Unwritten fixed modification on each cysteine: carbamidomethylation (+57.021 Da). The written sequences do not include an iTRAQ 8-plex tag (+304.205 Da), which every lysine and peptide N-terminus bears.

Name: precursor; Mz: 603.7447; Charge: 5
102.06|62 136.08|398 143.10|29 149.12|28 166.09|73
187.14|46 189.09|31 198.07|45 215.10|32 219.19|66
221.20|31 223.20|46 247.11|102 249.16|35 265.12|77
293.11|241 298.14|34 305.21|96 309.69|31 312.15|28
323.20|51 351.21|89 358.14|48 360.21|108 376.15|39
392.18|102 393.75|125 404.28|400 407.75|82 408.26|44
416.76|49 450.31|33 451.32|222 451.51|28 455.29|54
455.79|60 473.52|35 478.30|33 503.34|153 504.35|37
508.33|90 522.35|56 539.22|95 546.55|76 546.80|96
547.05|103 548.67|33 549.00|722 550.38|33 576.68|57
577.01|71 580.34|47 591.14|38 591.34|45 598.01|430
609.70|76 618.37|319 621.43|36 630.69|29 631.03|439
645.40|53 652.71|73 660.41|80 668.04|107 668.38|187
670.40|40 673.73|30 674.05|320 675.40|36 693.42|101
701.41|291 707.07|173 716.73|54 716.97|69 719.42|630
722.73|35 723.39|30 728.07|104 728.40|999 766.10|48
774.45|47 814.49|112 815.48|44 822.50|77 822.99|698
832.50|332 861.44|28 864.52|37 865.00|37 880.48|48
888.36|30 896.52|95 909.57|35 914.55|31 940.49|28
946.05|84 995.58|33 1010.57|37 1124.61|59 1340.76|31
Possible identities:
1. VVDTIYEVM[+15.9949]PDILKEHGK [almost certain]
PTMs: oxidation on M9
Theoretical neutral mass: 3013.6926 Da
Neutral mass: 3013.687 Da
Matched peaks: {"451.32": "y1", "508.33": "y2", "645.40": "y3", "323.20": "y3++", "660.41": "y6++", "478.30": "y7+++", "822.99": "y9++", "549.00": "y9+++", "896.52": "y10++", "598.01": "y10+++", "946.05": "y11++", "631.03": "y11+++", "1010.57": "y12++", "674.05": "y12+++", "728.40": "y13+++", "766.10": "y14+++", "404.28": "b1", "503.34": "b2", "618.37": "b3", "719.42": "b4", "832.50": "b5", "995.58": "b6", "1124.61": "b7", "864.52": "y10-CH4SO++", "701.41": "b4-H2O", "814.49": "b5-H2O", "215.10": "internal VD", "247.11": "internal VM[+15.9949]", "265.12": "internal YE-CO", "293.11": "internal YE", "358.14": "internal EVM[+15.9949]-H2O", "376.15": "internal EVM[+15.9949]", "392.18": "internal YEV", "539.22": "internal YEVM[+15.9949]", "102.06": "immonium E", "136.08": "immonium Y", "305.21": "intact tag"}

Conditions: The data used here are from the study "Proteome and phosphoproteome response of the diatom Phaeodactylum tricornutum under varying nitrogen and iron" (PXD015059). Source organism: Phaeodactylum tricornutum. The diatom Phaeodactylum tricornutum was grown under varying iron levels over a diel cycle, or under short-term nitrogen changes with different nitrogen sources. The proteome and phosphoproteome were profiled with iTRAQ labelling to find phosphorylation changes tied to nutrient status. Proteins were proteolysed with trypsin. Acquisition was done on LTQ Orbitrap Velos.